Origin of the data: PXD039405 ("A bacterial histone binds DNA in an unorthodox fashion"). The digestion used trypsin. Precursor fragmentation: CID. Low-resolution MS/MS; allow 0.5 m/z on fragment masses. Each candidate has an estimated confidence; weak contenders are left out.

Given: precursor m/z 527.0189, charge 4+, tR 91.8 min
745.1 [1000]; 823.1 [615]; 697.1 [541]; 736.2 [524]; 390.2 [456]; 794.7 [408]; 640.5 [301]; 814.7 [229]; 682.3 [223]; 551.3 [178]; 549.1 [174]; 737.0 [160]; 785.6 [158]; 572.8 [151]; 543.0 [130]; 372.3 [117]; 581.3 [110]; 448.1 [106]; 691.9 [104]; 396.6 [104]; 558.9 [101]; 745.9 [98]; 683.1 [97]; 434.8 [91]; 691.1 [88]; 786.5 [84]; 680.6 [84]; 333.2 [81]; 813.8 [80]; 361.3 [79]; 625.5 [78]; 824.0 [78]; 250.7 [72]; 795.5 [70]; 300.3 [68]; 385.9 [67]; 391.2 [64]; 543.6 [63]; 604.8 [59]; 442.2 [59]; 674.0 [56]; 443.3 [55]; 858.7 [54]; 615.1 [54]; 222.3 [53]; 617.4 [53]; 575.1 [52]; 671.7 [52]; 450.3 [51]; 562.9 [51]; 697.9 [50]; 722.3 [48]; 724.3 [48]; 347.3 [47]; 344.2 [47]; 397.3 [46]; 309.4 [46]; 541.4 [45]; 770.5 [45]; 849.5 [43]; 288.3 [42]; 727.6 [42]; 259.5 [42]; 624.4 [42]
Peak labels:
| m/z | ion |
|---|---|
| 333.2 | y_3+ |
| 390.2 | y_4+ |
| 391.2 | y_4+ isotope |
| 396.6 | b_8++ |
| 680.6 | b_13++ |
| 691.1 | b_7+ |
| 736.2 | y_15++ |
| 745.1 | b_14++ |
| 794.7 | b_15++ |
| 823.1 | b_16++ |
Peptide call: QVHPGDGTGLHFLEVGAGTGR, near certain
Modifications: none | Monoisotopic mass: 2104.0450 Da | Precursor mass error: +0.7 ppm | Intensity explained: 40% | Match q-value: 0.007 | Observed mass: 2104.046 Da | Stretches of unproven order: Q1-D6, G9-L13, T19-R21